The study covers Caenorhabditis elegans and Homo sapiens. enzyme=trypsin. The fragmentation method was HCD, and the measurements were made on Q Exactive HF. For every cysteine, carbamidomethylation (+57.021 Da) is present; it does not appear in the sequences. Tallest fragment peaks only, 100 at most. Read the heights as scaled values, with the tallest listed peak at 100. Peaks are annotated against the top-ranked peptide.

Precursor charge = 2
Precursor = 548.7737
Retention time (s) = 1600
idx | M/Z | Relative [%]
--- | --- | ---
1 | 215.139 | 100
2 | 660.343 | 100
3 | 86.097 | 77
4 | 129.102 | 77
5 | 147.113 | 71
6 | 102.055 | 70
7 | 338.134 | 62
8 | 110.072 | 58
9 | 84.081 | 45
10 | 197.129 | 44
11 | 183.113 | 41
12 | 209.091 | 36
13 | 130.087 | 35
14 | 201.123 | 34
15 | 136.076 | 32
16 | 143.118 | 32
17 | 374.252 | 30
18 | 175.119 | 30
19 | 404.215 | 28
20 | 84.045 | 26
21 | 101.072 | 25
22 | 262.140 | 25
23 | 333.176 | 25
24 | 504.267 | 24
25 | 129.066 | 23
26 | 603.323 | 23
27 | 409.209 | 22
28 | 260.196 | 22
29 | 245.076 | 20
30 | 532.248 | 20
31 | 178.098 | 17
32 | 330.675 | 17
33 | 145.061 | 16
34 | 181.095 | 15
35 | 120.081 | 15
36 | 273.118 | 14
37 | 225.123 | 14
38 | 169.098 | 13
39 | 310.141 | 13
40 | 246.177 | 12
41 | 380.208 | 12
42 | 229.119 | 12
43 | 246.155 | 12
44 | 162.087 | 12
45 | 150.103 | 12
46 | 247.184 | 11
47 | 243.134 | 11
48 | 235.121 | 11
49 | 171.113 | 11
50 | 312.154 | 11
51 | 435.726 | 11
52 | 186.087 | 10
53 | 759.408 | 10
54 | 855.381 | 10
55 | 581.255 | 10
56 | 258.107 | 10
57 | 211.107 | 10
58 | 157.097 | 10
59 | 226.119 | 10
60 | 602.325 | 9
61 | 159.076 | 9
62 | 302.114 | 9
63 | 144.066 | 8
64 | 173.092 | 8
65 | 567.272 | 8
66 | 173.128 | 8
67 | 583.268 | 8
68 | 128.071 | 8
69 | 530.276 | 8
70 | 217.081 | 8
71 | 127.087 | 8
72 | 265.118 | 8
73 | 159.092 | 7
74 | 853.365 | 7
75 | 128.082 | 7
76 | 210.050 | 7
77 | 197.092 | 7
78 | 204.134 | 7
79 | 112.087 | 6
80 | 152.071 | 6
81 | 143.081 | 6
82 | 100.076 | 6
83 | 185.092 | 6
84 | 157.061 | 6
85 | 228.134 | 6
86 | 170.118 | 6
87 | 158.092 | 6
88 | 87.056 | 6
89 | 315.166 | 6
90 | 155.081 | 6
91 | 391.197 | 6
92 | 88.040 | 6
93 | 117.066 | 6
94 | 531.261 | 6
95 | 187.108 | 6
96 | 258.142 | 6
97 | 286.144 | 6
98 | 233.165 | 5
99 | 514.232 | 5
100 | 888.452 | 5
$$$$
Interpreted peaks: 660.343 (y7), 129.102 (y1-H2O), 147.113 (y1), 102.055 (imm E), 338.134 (b3), 84.081 (imm K-NH3), 209.091 (b2), 130.087 (y1-NH3), 374.252 (y3), 84.045 (a1), 101.072 (imm Q), 603.323 (y6), 330.675 (y7(2+)), 181.095 (a2), 310.141 (a3), 380.208 (y8(2+)), 435.726 (y9-H2O(2+)), 759.408 (y8), 112.087 (imm R-NH3), 88.040 (imm D), 888.452 (y9)
Leading candidate: [-17.0265]-QPEVGGGDARK
P(correct): 99%
Mods: cyclisation to pyroglutamate on the N-terminus; Molecular formula: C45H73N15O17; Precursor error: +1.8 ppm; Cleavages seen: 6 of 10; Protein match: Spliceosome RNA helicase DDX39B homolog (hel-1, Q18212); Position in protein: 20-30; Organism: Caenorhabditis elegans; Precursor neutral mass: 1095.533 Da; Order not shown by the fragments: Q1-P2, G6-D8, A9-R10